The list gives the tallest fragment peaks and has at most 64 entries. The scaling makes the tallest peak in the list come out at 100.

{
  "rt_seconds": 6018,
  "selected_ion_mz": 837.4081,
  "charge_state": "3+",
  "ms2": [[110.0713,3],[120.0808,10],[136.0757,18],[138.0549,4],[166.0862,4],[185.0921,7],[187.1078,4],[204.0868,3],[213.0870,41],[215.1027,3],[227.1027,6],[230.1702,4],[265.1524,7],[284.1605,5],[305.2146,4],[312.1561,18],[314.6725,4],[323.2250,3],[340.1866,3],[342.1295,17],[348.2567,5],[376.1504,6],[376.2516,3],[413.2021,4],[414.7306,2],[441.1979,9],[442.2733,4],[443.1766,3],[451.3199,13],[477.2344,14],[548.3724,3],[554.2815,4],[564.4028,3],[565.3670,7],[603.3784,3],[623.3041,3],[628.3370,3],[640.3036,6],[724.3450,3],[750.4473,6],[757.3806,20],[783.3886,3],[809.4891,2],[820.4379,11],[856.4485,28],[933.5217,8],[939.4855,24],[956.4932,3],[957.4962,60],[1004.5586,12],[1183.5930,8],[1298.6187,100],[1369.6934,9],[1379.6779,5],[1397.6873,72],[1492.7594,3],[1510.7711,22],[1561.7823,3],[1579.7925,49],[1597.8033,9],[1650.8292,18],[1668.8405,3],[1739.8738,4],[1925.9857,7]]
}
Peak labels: 166.0862: y1 +F; 265.1524: y2 +V; 477.2344: y4 +PD; 640.3036: y5 +Y; 442.2733: b1 +(tmtpro)-H; 628.3370: b3 +GE; 314.6725: b3^2; 757.3806: b4 +E; 856.4485: b5 +V; 957.4962: b6 +T; 1183.5930: b8 +PE; 1298.6187: b9 +D; 1397.6873: b10 +V; 1510.7711: b11 +L; 1597.8033: b12 +S; 1668.8405: b13 +A; 1739.8738: b14 +A; 939.4855: b6-H2O; 1379.6779: b10-H2O; 1492.7594: b11-H2O; 1579.7925: b12-H2O; 1650.8292: b13-H2O; 1369.6934: a10; 185.0921: internal PD-CO; 187.1078: internal DV-CO; 213.0870: internal PD; 215.1027: internal DV; 227.1027: internal PE; 312.1561: internal PDV; 342.1295: internal PED; 376.1504: internal YPD; 441.1979: internal PEDV; 443.1766: internal TPED; 554.2815: internal PEDVL; 110.0713: Imm-H; 120.0808: Imm-F; 136.0757: Imm-Y; 305.2146: whole tag
Best candidate: (tmtpro)-HGEEVTPEDVLSAAMYPDVF
How sure: confident
Mods: a TMTpro tag on the N-terminus; Calculated mass: 2509.2007 Da; Bonds covered: 16 of 19; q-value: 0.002; Source protein: Pyruvate carboxylase, mitochondrial (Pc, P52873); Position in protein: 998-1017; Measured neutral mass: 2509.202 Da; Residues whose order the peaks leave open: G2-E3, P7-E8, P17-D18

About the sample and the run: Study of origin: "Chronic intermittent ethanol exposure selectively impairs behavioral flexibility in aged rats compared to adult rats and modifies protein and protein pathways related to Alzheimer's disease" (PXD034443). Sampled organism(s): Rattus norvegicus. Sample details: material: hippocampus; time: young adult (8 weeks old at start); tmt mix: ethanol gavage and water gavage rats; fraction: 15. Peptides were generated by digestion with trypsin. Data acquired on Q Exactive HF.